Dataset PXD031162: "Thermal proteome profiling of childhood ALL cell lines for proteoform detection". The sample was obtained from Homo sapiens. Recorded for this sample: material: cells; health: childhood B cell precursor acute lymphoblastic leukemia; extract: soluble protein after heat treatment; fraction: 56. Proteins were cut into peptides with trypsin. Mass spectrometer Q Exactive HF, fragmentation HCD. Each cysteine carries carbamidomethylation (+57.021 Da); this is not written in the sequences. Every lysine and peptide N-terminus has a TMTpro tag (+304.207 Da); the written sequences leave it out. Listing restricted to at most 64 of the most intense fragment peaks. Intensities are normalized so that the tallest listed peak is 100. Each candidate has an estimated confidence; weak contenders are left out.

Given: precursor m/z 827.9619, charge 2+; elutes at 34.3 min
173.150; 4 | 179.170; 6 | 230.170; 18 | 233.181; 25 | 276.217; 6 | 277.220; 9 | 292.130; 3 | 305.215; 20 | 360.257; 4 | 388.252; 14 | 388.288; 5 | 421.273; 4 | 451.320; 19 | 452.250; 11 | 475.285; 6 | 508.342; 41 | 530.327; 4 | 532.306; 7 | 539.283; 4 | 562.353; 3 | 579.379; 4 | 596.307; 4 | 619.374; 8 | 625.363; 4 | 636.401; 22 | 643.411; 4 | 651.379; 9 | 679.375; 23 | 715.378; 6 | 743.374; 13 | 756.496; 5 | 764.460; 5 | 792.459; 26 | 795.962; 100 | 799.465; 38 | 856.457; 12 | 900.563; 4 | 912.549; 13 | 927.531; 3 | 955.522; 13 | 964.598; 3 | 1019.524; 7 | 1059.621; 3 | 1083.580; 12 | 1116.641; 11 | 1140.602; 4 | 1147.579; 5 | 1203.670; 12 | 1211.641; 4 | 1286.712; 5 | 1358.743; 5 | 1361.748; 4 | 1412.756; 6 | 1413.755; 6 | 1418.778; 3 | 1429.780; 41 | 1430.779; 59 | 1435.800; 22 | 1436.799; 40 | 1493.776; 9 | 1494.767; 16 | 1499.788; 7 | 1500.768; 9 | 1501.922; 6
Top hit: M[Oxidation]SGFIYQGK, 99%
Modifications: oxidation on M1
Chemical formula: C63[13C]14H121N13[15N]4O20S
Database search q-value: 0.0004
Peak labels: 795.962 precursor-CH4SO++ | 508.342 y2 | 799.465 y4 | 792.459 b5-CH4SO | 679.375 b4-CH4SO | 636.401 y3 | 305.215 cleaved tag | 451.320 y1 | 955.522 b6-CH4SO | 912.549 y5 | 743.374 b4 | 1083.580 b7-CH4SO | 856.457 b5 | 1203.670 y8 | 1116.641 y7 | 452.250 b1 | 619.374 y3-NH3 | 532.306 b3-CH4SO | 1019.524 b6 | 475.285 b2-CH4SO | 715.378 a4 | 1147.579 b7 | 1140.602 b8-CH4SO | 539.283 b2 | 596.307 b3 | 292.130 internal SGF | 1059.621 y6